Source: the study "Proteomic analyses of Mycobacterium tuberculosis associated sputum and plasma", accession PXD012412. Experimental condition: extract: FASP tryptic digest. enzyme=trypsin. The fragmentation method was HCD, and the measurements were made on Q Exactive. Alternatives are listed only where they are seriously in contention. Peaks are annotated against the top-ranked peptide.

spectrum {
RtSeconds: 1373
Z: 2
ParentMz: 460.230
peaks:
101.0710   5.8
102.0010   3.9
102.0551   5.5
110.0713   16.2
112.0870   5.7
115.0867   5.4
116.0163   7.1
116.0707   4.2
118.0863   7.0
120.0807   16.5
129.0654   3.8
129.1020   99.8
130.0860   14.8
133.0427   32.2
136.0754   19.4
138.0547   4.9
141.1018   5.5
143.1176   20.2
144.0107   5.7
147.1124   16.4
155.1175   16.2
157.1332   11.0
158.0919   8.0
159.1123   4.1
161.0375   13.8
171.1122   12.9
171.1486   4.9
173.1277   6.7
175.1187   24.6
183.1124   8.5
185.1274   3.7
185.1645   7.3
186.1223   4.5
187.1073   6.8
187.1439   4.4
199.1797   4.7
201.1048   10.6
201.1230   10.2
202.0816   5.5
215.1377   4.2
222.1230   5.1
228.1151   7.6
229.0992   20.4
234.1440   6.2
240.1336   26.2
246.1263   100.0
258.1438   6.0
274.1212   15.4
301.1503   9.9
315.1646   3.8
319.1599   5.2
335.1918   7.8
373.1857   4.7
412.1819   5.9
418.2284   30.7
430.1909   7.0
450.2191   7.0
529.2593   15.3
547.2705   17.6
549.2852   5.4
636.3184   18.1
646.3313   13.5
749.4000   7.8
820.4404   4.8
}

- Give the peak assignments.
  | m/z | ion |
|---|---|
| 118.0863 | y1 +V |
| 418.2284 | y4 +KGD |
| 547.2705 | y5 +E |
| 646.3313 | y6 +V |
| 274.1212 | b2 +C[+57.0215]L |
| 373.1857 | b3 +V |
| 201.1048 | y4-NH3++ |
| 529.2593 | y5-H2O |
| 133.0427 | a1 |
| 246.1263 | a2 |
| 301.1503 | internal KGD |
| 315.1646 | internal EKG |
| 430.1909 | internal EKGD |
| 102.0551 | E immonium |

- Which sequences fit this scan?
  1) C[+57.0215]LVEKGDV (confidence 95%)

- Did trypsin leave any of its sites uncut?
  The chain stayed uncut after K5, which makes 1.